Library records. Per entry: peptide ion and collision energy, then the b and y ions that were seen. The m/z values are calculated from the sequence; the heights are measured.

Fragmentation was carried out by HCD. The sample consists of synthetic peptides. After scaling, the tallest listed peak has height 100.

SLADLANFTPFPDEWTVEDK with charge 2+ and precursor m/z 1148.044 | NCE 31
147.1128 : 6 y1+; 201.1234 : 29 b2+; 262.1397 : 12 y2+; 272.1605 : 12 b3+; 387.1874 : 40 b4+
391.1823 : 17 y3+; 490.2508 : 14 y4+; 500.2715 : 12 b5+; 571.3086 : 14 b6+; 591.2985 : 24 y5+
633.2878 : 2 y10++; 685.3515 : 6 b7+; 732.3381 : 3 y12++; 777.3777 : 21 y6+; 832.4199 : 13 b8+
906.4203 : 18 y7+; 933.4677 : 6 b9+; 1021.4473 : 4 y8+; 1118.5000 : 60 y9+; 1265.5685 : 9 y10+
1362.6212 : 100 y11+; 1463.6689 : 32 y12+; 1610.7373 : 10 y13+; 1724.7803 : 11 y14+; 1795.8174 : 5 y15+

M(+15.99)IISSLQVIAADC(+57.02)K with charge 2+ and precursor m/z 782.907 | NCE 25
147.1128 : 5 y1+; 261.1267 : 63 b2+; 307.1435 : 16 y2+; 374.2108 : 91 b3+; 422.1704 : 19 y3+
461.2428 : 12 b4+; 493.2075 : 24 y4+; 548.2748 : 6 b5+; 564.2446 : 49 y5+; 652.8476 : 7 y12++
661.3589 : 9 b6+; 677.3287 : 31 y6+; 776.3971 : 26 y7+; 789.4175 : 7 b7+; 888.4859 : 15 b8+
904.4557 : 30 y8+; 1001.5700 : 8 b9+; 1017.5397 : 21 y9+; 1072.6071 : 2 b10+; 1104.5718 : 33 y10+
1143.6442 : 2 b11+; 1191.6038 : 100 y11+; 1304.6879 : 57 y12+; 1417.7720 : 2 y13+

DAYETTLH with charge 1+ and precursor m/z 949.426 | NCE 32
156.0768 : 100 y1+; 187.0713 : 5 b2+; 269.1608 : 53 y2+; 350.1347 : 35 b3+; 370.2085 : 30 y3+
471.2562 : 27 y4+; 479.1772 : 34 b4+; 580.2249 : 13 b5+; 600.2988 : 13 y5+; 681.2726 : 9 b6+
763.3621 : 7 y6+; 834.3992 : 4 y7+

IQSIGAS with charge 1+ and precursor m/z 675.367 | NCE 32
106.0499 : 3 y1+; 177.0870 : 6 y2+; 234.1084 : 11 y3+; 242.1499 : 88 b2+; 329.1819 : 100 b3+
347.1925 : 9 y4+; 434.2245 : 13 y5+; 442.2660 : 6 b4+; 562.2831 : 3 y6+

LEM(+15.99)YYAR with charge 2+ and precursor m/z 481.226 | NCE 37
175.1190 : 42 y1+; 243.1339 : 30 b2+; 246.1561 : 33 y2+; 390.1693 : 4 b3+; 409.2194 : 48 y3+
572.2827 : 100 y4+; 719.3181 : 27 y5+; 848.3607 : 14 y6+

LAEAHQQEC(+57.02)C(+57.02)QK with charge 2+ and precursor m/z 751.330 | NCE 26
147.1128 : 11 y1+; 185.1284 : 20 b2+; 314.1711 : 20 b3+; 385.2082 : 11 b4+; 435.2020 : 20 y3+
522.2671 : 77 b5+; 559.2293 : 93 y8++; 594.7479 : 100 y9++; 595.2327 : 72 y4+; 650.3256 : 48 b6+
659.2692 : 100 y10++; 694.7877 : 43 y11++; 724.2753 : 17 y5+; 778.3842 : 20 b7+; 852.3339 : 55 y6+
907.4268 : 39 b8+; 980.3925 : 71 y7+; 1117.4513 : 63 y8+

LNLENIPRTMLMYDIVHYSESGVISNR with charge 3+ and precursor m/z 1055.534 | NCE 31
175.1190 : 14 y1+; 228.1343 : 21 b2+; 376.1939 : 14 y3+; 624.8020 : 86 y11++; 674.3362 : 21 y12++
730.8782 : 21 y13++; 732.3999 : 21 y7+; 852.9260 : 43 b14++; 861.4424 : 21 y8+; 948.4745 : 86 y9+
1027.5317 : 43 b17++; 1109.0634 : 21 b18++; 1111.5378 : 100 y10+; 1234.6067 : 14 y21++; 1248.5967 : 57 y11+
1347.6652 : 21 y12+; 1704.8447 : 14 b14+; 1916.9972 : 14 b16+

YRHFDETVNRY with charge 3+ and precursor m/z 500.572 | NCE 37
182.0812 : 2 y1+; 229.1190 : 15 b3++; 302.6532 : 6 b4++; 320.1717 : 48 b2+; 338.1823 : 7 y2+
360.1666 : 100 b5++; 424.6879 : 13 b6++; 452.2252 : 45 y3+; 457.2306 : 61 b3+; 475.2118 : 4 b7++
551.2936 : 33 y4+; 604.2991 : 4 b4+; 652.3413 : 25 y5+; 668.8233 : 2 y10++; 719.3260 : 16 b5+
781.3839 : 15 y6+; 848.3686 : 5 b6+; 896.4108 : 11 y7+; 949.4163 : 1 b7+; 1043.4792 : 2 y8+

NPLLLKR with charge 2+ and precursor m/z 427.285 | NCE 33
175.1190 : 75 y1+; 212.1030 : 13 b2+; 265.1947 : 2 y4++; 303.2139 : 12 y2+; 321.7367 : 9 y5++
325.1870 : 16 b3+; 370.2631 : 65 y6++; 416.2980 : 42 y3+; 438.2711 : 2 b4+; 529.3820 : 100 y4+
642.4661 : 62 y5+; 739.5189 : 21 y6+

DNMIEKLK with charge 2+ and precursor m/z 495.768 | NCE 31
147.1128 : 32 y1+; 230.0771 : 100 b2+; 260.1969 : 20 y2+; 361.1176 : 25 b3+; 381.2331 : 9 y6++
388.2918 : 18 y3+; 438.2546 : 13 y7++; 474.2017 : 4 b4+; 517.3344 : 51 y4+; 603.2443 : 2 b5+
630.4185 : 68 y5+; 761.4590 : 51 y6+; 844.4233 : 6 b7+; 875.5019 : 2 y7+